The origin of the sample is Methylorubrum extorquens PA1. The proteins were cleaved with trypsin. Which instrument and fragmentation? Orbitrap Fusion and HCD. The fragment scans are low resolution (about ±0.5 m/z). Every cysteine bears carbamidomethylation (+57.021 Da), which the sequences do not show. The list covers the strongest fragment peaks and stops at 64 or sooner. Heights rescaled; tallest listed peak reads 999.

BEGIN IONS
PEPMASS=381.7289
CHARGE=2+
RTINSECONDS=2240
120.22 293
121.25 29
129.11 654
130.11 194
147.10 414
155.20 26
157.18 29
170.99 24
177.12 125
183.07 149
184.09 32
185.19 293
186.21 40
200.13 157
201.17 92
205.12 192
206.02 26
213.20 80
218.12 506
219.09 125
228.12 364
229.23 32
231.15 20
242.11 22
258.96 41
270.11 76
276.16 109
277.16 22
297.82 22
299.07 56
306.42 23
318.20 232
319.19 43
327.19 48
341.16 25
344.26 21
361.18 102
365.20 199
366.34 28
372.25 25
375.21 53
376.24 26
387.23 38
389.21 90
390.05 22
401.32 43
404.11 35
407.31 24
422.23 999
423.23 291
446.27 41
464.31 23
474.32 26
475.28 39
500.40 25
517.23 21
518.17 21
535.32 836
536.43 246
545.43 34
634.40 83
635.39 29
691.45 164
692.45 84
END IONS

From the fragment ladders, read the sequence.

In neutral form, the 2+ precursor at m/z 381.7289 has a mass of 761.443 Da.

y ions read from the C-terminal end; the starting point is water plus a proton (19.018):
y1 147.10: +128.08 = K/Q
y2 218.12: +71.02 = A
y3 365.20: +147.08 = F
y4 422.23: +57.03 = G
y5 535.32: +113.09 = L/I
y6 634.40: +99.08 = V
y7 691.45: +57.05 = G
Subtract the last y ion from the whole peptide (MH+): 71.00 = A

b ions: N-terminus first, starting mass one proton (1.007):
b ion 228.12: +227.11 = possibly A + R, or K/Q + V, or L/I + N
b ion 341.16: +113.04 = L/I
b ion 545.43: +204.27 = possibly F + G, or G + M(+15.99)
Remainder from the last b ion to MH+ minus water: 199.01 = possibly A + K/Q

Result: AGVIGFAK, 761.444 Da (calculated). Note that the steps do not separate L from I or K from Q.

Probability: 0.99
Annotated peaks:
147.10 y1 +K
218.12 y2 +A
365.20 y3 +F
422.23 y4 +G
535.32 y5 +I
634.40 y6 +V
318.20 y6 2+
691.45 y7 +G
228.12 b3 +AGV
341.16 b4 +I
545.43 b6 +GF
129.11 b2 or y1-H2O
200.13 a3 or y2-H2O
366.34 y3 M+1
423.23 y4 M+1
536.43 y5 M+1
635.39 y6 M+1
692.45 y7 M+1